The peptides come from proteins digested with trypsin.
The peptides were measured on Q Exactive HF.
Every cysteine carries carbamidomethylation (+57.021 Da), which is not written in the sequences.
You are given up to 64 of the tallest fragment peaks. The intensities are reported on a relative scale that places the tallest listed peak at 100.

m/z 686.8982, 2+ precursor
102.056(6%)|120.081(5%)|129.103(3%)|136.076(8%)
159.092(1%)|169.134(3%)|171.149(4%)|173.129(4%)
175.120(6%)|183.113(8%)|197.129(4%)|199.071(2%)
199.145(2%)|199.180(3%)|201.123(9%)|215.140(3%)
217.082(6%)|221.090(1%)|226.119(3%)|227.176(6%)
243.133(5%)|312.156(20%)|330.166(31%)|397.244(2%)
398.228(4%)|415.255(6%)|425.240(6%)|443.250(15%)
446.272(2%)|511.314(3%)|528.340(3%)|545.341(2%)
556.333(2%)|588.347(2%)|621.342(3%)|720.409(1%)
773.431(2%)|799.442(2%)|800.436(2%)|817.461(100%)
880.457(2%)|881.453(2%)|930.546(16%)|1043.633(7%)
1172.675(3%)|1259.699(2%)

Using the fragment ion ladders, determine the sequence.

The precursor ion (m/z 686.8982, charge 2+) has a neutral mass of 1371.782 Da.

y ions: C-terminus first, starting mass water plus a proton (19.018):
y1 175.120: +156.102 = R
y ion 621.342: +446.222 = a gap (residues unknown)
y ion 720.409: +99.067 = V
y ion 817.461: +97.052 = P
y ion 930.546: +113.085 = L/I
y ion 1043.633: +113.087 = L/I
y ion 1172.675: +129.042 = E
y ion 1259.699: +87.024 = S
MH+ exceeds the last y ion by 113.09, corresponding to L/I

From a start of one proton (1.007), the b ions read from the N-terminal end:
b2 201.123: +200.116 = tentatively L/I + S, or T + V, order unknown
b3 330.166: +129.043 = E
b4 443.250: +113.084 = L/I
b5 556.333: +113.083 = L/I

Putting the steps together: LSELLPV[gap 446.222]R. This is not a full sequence. Any L could be I.

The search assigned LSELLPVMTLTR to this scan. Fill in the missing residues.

- MTLT: calculated 446.220, observed 446.222
The whole peptide comes to 1371.780 Da, against 1371.782 measured.

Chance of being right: 99%
Fragment ions: imm(E) 102.056; internal-PV-CO 169.134; a2+ 173.129; y1+ 175.120; b2-H2O+ 183.113; internal-PV 197.129; internal-SE-H2O 199.071; internal-LL-CO 199.180; b2+ 201.123; internal-TL 215.140; internal-SE 217.082; internal-LL 227.176; internal-EL 243.133; b3-H2O+ 312.156; b3+ 330.166; a4+ 415.255; b4-H2O+ 425.240; b4+ 443.250; a5+ 528.340; b5+ 556.333; y5+ 621.342; y6+ 720.409; y7-H2O+ 799.442; y7-NH3+ 800.436; y7+ 817.461; y8+ 930.546; y9+ 1043.633; y10+ 1172.675; y11+ 1259.699